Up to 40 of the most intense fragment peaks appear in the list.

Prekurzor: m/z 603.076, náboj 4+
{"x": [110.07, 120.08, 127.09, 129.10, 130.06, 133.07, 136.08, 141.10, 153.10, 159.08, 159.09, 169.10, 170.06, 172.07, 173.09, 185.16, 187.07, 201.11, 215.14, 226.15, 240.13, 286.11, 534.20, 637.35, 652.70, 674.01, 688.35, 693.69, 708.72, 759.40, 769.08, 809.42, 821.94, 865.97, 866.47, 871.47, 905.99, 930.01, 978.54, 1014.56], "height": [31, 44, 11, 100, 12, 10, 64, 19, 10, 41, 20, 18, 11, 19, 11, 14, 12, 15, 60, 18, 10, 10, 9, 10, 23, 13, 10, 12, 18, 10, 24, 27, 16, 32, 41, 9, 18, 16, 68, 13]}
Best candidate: NGNPAPKITWYRNGQRLEVPV (very likely)
Mods: none
Theoretical neutral mass: 2408.2713 Da
Intensity explained: 43%
Bond coverage: 7 of 20
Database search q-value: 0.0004
From protein: Basal cell adhesion molecule (BCAM, P50895)
Position in protein: 176-196
Observed mass: 2408.275 Da
Order taken from the database: N1-G2, P4-A5, T9-V19, P20-V21
Matched peaks: Y immonium (136.08) | W immonium (159.09) | b2 (172.07) | y2 (215.14) | b3 (286.11) | y16³⁺ (652.70) | y18³⁺ (708.72) | y13²⁺ (809.42) | y14²⁺ (865.97) | y14²⁺ iso1 (866.47) | y15²⁺ (930.01) | y16²⁺ (978.54)

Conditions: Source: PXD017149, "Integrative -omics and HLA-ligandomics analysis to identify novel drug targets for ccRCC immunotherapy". Origin (species): Homo sapiens. The sample: material: tumor tissue; clinical group: clear cell renal cell carcinoma; extract: HLA class II peptides (Tü39 and L243 immunoprecipitation). Which protease was used? None; the peptides were measured undigested. The spectra come from LTQ Orbitrap, and fragmentation was by HCD.